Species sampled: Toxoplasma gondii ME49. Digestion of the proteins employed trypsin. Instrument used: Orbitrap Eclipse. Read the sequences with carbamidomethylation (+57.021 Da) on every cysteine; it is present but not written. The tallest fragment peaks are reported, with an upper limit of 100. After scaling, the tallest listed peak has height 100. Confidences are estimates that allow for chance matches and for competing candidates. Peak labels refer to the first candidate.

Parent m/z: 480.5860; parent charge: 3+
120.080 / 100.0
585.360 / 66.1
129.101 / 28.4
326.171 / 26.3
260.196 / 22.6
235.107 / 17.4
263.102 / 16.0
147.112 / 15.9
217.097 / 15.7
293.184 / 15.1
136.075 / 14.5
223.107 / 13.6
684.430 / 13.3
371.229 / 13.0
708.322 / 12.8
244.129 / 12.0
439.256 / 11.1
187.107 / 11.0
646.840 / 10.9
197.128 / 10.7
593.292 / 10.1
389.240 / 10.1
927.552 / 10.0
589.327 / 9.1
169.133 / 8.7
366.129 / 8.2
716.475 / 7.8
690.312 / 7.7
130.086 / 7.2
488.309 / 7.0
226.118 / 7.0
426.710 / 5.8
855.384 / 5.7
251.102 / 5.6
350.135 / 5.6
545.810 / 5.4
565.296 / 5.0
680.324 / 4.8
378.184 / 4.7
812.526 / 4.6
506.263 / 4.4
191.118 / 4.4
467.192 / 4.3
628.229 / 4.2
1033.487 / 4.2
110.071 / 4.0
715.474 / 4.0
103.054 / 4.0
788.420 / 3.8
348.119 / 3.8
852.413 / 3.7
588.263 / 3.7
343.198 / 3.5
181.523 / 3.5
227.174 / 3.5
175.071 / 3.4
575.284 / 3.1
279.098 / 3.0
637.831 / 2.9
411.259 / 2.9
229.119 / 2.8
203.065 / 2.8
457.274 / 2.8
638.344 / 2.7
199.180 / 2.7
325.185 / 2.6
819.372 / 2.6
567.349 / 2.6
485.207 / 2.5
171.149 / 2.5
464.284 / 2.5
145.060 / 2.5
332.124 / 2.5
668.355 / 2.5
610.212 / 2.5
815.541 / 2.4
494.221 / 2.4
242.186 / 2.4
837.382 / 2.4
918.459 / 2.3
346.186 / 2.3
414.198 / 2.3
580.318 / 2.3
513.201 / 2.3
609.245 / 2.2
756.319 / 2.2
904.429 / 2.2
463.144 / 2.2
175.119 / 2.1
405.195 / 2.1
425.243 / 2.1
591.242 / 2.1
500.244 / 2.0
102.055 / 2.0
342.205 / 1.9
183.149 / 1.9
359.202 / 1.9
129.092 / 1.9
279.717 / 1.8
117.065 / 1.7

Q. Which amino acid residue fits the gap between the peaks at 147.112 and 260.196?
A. It works out to 113.084, which fits leucine or isoleucine (L/I) (residue mass 113.084).

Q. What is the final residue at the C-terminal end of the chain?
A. The residue is lysine (K).

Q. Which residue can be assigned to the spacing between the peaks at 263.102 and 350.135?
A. Subtraction gives 87.033, which matches the residue mass of serine (S) (87.032).

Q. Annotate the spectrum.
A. 147.112 y1 +K; 260.196 y2 +L; 389.240 y3 +E; 488.309 y4 +V; 585.360 y5 +P; 293.184 y5^2; 684.430 y6 +V; 812.526 y7 +K; 927.552 y8 +D; 464.284 y8^2; 545.810 y9^2 +Y; 589.327 y10^2 +S; 646.840 y11^2 +D; 263.102 b2 +FD; 350.135 b3 +S; 513.201 b4 +Y; 628.229 b5 +D; 756.319 b6 +K; 855.384 b7 +V; 129.101 y1-H2O; 130.086 y1-NH3; 242.186 y2-H2O; 371.229 y3-H2O; 567.349 y5-H2O; 580.318 y10-H2O^2; 637.831 y11-H2O^2; 332.124 b3-H2O; 610.212 b5-H2O; 837.382 b7-H2O; 1033.487 b9-H2O; 235.107 a2; 169.133 internal-VP-CO; 175.071 internal-DS-CO; 197.128 internal-VP; 203.065 internal-DS; 223.107 internal-SY-CO; 229.119 internal-VE; 244.129 internal-DK; 251.102 internal-SY; 279.098 internal-YD; 326.171 internal-PVE; 342.205 internal-VEL; 343.198 internal-DKV; 348.119 internal-DSY-H2O; 366.129 internal-DSY; 425.243 internal-VPVE; 439.256 internal-PVEL; 494.221 internal-SYDK; 506.263 internal-YDKV; 102.055 Imm-E; 120.080 Imm-F; 136.075 Imm-Y

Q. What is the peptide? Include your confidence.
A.
1. FDSYDKVPVELK 0.99

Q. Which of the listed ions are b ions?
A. b2, b3, b4, b5, b6 and b7.

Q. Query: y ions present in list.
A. y1, y2, y3, y4, y5, y6, y7, y8, y9, y10 and y11.

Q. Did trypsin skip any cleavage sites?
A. The count is 1, after K6.